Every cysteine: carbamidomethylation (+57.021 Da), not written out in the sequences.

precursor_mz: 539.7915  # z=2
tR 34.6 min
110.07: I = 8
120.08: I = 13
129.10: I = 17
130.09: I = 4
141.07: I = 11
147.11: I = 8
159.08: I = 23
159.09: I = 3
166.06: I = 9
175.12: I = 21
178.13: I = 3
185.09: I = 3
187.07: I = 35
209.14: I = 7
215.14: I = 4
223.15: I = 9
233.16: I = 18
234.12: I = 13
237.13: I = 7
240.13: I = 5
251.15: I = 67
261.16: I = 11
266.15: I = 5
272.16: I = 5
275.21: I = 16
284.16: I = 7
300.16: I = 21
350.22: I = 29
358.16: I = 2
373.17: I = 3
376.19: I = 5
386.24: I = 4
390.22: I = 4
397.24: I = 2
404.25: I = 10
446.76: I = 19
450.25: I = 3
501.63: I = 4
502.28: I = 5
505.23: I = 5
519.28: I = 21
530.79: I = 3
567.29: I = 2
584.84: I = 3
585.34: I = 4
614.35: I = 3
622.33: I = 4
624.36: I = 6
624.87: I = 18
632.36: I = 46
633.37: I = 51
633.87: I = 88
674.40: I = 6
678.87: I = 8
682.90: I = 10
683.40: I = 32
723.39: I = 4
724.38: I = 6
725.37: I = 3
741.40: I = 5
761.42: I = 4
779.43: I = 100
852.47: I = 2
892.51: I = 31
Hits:
  GEIFLDEKK, probability 0.99
Modified residues: none
Calculated mass: 1077.5706 Da
Mass error: -2.0 ppm
Intensity explained: 48%
Backbone bonds with an ion: 7 of 8
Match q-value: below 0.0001
Species: Homo sapiens
Precursor neutral mass: 1077.568 Da
Fragment annotation:
110.07: I = 8 [?]
120.08: I = 13 [immonium F]
129.10: I = 17 [y1-H2O+]
130.09: I = 4 [y1-NH3+]
141.07: I = 11 [?]
147.11: I = 8 [y1+]
159.08: I = 23 [a2+]
159.09: I = 3 [?]
166.06: I = 9 [?]
175.12: I = 21 [?]
178.13: I = 3 [?]
185.09: I = 3 [?]
187.07: I = 35 [b2+]
209.14: I = 7 [?]
215.14: I = 4 [?]
223.15: I = 9 [?]
233.16: I = 18 [int IF-CO]
234.12: I = 13 [?]
237.13: I = 7 [?]
240.13: I = 5 [?]
251.15: I = 67 [?]
261.16: I = 11 [int IF]
266.15: I = 5 [?]
272.16: I = 5 [a3+]
275.21: I = 16 [y2+]
284.16: I = 7 [?]
300.16: I = 21 [b3+]
350.22: I = 29 [?]
358.16: I = 2 [int LDE]
373.17: I = 3 [int DEK]
376.19: I = 5 [int FLD]
386.24: I = 4 [y3-H2O+]
390.22: I = 4 [y6++]
397.24: I = 2 [?]
404.25: I = 10 [y3+]
446.76: I = 19 [y7++]
450.25: I = 3 [?]
501.63: I = 4 [?]
502.28: I = 5 [y8-H2O++]
505.23: I = 5 [int FLDE]
519.28: I = 21 [y4+]
530.79: I = 3 [parent-H2O++]
567.29: I = 2 [?]
584.84: I = 3 [?]
585.34: I = 4 [?]
614.35: I = 3 [y5-H2O+]
622.33: I = 4 [?]
624.36: I = 6 [?]
624.87: I = 18 [?]
632.36: I = 46 [y5+]
633.37: I = 51 [?]
633.87: I = 88 [?]
674.40: I = 6 [?]
678.87: I = 8 [?]
682.90: I = 10 [?]
683.40: I = 32 [?]
723.39: I = 4 [?]
724.38: I = 6 [?]
725.37: I = 3 [?]
741.40: I = 5 [?]
761.42: I = 4 [y6-H2O+]
779.43: I = 100 [y6+]
852.47: I = 2 [?]
892.51: I = 31 [y7+]

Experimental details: Material from Homo sapiens was analysed. Experimental condition: material: retinal pigment epithelium, organelle-enriched fraction; clinical group: no AMD (Minnesota Grading System stage 1). Enzymatic digestion was performed using trypsin. For these measurements the instrument was Orbitrap Fusion Lumos.